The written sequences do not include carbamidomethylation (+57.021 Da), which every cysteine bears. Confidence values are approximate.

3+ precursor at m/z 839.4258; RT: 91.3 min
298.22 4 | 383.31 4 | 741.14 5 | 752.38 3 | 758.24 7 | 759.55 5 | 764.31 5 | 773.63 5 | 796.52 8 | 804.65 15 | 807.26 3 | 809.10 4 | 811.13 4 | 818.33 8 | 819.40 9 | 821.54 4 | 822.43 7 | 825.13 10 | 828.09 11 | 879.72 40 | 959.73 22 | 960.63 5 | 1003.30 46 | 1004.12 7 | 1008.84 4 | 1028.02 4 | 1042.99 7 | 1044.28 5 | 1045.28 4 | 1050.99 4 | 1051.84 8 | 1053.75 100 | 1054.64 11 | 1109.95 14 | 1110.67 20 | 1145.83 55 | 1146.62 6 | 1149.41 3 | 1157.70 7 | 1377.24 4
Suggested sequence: LLAITSCPNGIAHTYMAAENLQK (0.90)
Formula: C109H178N30O34S2
Calculated mass: 2515.2563 Da
Precursor mass error: -0.3 ppm
Explained intensity: 60%
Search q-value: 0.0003
Protein match: PTS system mannose-specific EIIBCA component (manP, O31645)
Observed mass: 2515.256 Da
Order not fixed by the main ion series: P8-Y15, M16-K23
Peaks accounted for:
298.22 4 (b3) | 383.31 4 (a4) | 741.14 5 (unknown) | 752.38 3 (unknown) | 758.24 7 (unknown) | 759.55 5 (b7) | 764.31 5 (y21^3) | 773.63 5 (unknown) | 796.52 8 (unknown) | 804.65 15 (unknown) | 807.26 3 (b15^2) | 809.10 4 (unknown) | 811.13 4 (unknown) | 818.33 8 (unknown) | 819.40 9 (unknown) | 821.54 4 (unknown) | 822.43 7 (unknown) | 825.13 10 (unknown) | 828.09 11 (unknown) | 879.72 40 (y16^2) | 959.73 22 (y17^2) | 960.63 5 (unknown) | 1003.30 46 (y18^2) | 1004.12 7 (unknown) | 1008.84 4 (unknown) | 1028.02 4 (unknown) | 1042.99 7 (unknown) | 1044.28 5 (unknown) | 1045.28 4 (unknown) | 1050.99 4 (unknown) | 1051.84 8 (unknown) | 1053.75 100 (y19^2) | 1054.64 11 (unknown) | 1109.95 14 (y20^2) | 1110.67 20 (unknown) | 1145.83 55 (y21^2) | 1146.62 6 (unknown) | 1149.41 3 (unknown) | 1157.70 7 (unknown) | 1377.24 4 (unknown)

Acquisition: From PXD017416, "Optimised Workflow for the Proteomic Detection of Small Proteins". Origin (species): Bacillus subtilis subsp. subtilis str. 168. Sample details: strain: 168 trp+; material: cells; extract: Lys-C digest; method: LTQ Orbitrap Elite, CID. The fragmentation method was CID. MS2 resolution: low (0.5 m/z tolerance).